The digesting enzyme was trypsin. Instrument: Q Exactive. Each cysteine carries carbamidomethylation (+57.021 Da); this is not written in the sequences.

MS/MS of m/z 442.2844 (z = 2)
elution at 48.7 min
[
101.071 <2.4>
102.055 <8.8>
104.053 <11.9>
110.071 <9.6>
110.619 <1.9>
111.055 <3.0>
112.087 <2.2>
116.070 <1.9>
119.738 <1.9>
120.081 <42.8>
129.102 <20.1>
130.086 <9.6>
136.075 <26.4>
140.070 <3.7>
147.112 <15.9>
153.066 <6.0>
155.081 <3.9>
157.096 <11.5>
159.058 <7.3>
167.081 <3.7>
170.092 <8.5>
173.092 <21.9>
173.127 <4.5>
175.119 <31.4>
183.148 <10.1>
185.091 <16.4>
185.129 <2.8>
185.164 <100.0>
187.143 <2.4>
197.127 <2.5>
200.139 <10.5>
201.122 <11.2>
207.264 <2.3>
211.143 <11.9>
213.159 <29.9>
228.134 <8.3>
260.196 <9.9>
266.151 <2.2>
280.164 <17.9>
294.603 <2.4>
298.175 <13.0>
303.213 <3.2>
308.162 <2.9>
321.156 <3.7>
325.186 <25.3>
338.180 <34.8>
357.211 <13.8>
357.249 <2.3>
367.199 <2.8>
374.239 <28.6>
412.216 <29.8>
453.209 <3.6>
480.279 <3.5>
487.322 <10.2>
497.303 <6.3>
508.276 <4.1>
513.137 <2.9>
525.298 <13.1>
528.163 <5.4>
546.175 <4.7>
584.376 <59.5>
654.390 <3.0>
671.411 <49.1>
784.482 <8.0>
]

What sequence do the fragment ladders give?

The 2+ precursor ion, m/z 442.2844, has neutral mass 882.554 Da.

y ions in order from the C-terminus, measured from water plus a proton (19.018):
y1 147.112: +128.094 = K
y2 260.196: +113.084 = L/I
y3 374.239: +114.043 = N
y4 487.322: +113.083 = L/I
y5 584.376: +97.054 = P
y6 671.411: +87.035 = S
MH+ minus the last y ion: 212.15 = a gap consistent with L/I + V

Combined: [212.15 Da]SPLNLK. These steps give only the mass of each gap. L is written for L/I.

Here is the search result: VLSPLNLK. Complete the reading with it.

VL weighs 212.152, for the gap of 212.15.
Calculated mass 882.554 Da; observed 882.554 Da.

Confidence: 99%
Peak annotations: 147.112 y1 | 260.196 y2 | 374.239 y3 | 487.322 y4 | 584.376 y5 | 671.411 y6 | 213.159 b2 | 129.102 y1-H2O | 130.086 y1-NH3 | 357.211 y3-NH3 | 185.164 a2 | 157.096 int. SP-CO | 167.081 int. SP-H2O | 173.127 int. LS-CO | 183.148 int. PL-CO | 185.091 int. SP | 200.139 int. LN-CO | 201.122 int. LS | 211.143 int. PL | 228.134 int. LN | 280.164 int. LSP-H2O | 298.175 int. LSP | 325.186 int. PLN | 412.216 int. SPLN